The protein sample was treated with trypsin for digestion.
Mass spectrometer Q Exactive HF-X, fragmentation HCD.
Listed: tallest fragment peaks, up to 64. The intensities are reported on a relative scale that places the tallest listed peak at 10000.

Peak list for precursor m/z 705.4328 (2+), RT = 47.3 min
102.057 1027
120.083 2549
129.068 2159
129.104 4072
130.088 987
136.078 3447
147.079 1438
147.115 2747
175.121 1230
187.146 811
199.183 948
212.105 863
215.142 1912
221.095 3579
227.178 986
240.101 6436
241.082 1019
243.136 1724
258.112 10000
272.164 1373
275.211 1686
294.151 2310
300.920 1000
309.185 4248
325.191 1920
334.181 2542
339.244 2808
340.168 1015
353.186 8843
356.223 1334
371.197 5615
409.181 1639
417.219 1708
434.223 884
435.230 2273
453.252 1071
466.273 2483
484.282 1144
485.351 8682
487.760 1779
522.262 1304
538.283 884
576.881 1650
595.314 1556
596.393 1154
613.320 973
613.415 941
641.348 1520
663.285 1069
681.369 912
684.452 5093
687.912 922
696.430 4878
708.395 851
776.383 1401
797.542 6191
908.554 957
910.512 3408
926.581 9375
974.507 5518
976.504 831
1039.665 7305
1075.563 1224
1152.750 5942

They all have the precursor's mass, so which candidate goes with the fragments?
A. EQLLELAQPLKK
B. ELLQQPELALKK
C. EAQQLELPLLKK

A, namely EQLLELAQPLKK.

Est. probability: 99%
Annotation: 102.057 [a1] | 129.104 [y1-H2O] | 130.088 [y1-NH3] | 147.115 [y1] | 199.183 [int. LL-CO] | 215.142 [int. LE-CO] | 227.178 [int. LL] | 240.101 [b2-H2O] | 241.082 [b2-NH3] | 243.136 [int. LE] | 258.112 [b2] | 275.211 [y2] | 339.244 [int. PLK] | 353.186 [b3-H2O] | 356.223 [int. LLE] | 371.197 [b3] | 466.273 [b4-H2O] | 484.282 [b4] | 485.351 [y4] | 576.881 [y10 2+] | 595.314 [b5-H2O] | 613.415 [y5] | 684.452 [y6] | 696.430 [p-H2O 2+] | 708.395 [b6-H2O] | 797.542 [y7] | 926.581 [y8] | 1039.665 [y9] | 1152.750 [y10]